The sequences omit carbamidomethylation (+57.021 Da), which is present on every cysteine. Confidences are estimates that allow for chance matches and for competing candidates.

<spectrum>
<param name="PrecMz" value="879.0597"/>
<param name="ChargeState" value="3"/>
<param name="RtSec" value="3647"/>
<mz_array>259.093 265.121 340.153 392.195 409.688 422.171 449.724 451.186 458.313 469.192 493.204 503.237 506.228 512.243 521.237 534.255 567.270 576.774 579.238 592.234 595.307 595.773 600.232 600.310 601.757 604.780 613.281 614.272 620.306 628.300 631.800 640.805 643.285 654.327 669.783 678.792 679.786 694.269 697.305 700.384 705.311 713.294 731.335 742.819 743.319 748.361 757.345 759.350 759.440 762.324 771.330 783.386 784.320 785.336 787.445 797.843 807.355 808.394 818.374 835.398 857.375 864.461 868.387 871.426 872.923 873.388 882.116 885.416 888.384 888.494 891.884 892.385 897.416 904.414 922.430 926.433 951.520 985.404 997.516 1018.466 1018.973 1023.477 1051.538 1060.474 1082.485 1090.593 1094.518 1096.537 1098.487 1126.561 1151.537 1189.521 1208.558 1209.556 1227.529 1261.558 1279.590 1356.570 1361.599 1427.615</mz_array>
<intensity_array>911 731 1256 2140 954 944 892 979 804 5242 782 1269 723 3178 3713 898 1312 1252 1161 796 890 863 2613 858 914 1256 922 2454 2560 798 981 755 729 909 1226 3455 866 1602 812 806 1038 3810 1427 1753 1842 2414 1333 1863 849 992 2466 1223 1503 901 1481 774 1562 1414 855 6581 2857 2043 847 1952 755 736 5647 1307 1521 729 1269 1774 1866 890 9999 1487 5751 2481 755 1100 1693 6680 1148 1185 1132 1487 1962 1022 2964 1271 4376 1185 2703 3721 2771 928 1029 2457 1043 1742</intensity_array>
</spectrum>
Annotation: y3 +MNK (392.20) | y4 +E (521.24) | y5 +V (620.31) | y6 +Q (748.36) | y7 +S (835.40) | y8 +S (922.43) | y9 +T (1023.48) | y9(2+) (512.24) | y10 +A (1094.52) | y11 +G (1151.54) | y12 +G (1208.56) | y12(2+) (604.78) | y13 +A (1279.59) | y19(2+) (1018.47) | b3 +(pyro)-ELD (340.15) | b4 +E (469.19) | b5 +M (600.23) | b8 +NDR (985.40) | b8(2+) (493.20) | b9 +L (1098.49) | b10 +E (1227.53) | b10(2+) (614.27) | b11 +E (1356.57) | b11(2+) (678.79) | b12 +A (1427.62) | b13(2+) +G (742.82) | b14(2+) +G (771.33) | b16(2+) +AT (857.38) | y6-17 (731.34) | y7-17 (818.37) | y7-17(2+) (409.69) | y8-18 (904.41) | y11-18(2+) (567.27) | y12-18(2+) (595.77) | b4-18 (451.19) | b11-18(2+) (669.78) | b12-18(2+) (705.31) | b14-18(2+) (762.32) | b15-18(2+) (797.84) | b17-18(2+) (891.88) | b17-17(2+) (892.39) | precursor-17(3+) (873.39) | internal EE (259.09) | b13(2+) iso1 (743.32) | y19(2+) iso1 (1018.97) | y12 iso1 (1209.56)
Ranking: {"(pyro)-ELDEMNDRLEEAGGATSSQVEMNK": 0.35, "(pyro)-EIDEMNDRLEEAGGATSSQVEMNK": 0.35, "anything else": 0.30}
These differ only by I and L, which have the same mass.

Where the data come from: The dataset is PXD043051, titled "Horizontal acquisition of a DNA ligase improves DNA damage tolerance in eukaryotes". The origin of the sample is Adineta vaga. Recorded for this sample: material: whole animal soluble protein extract. Protease for the digest: trypsin. Measured on timsTOF Pro.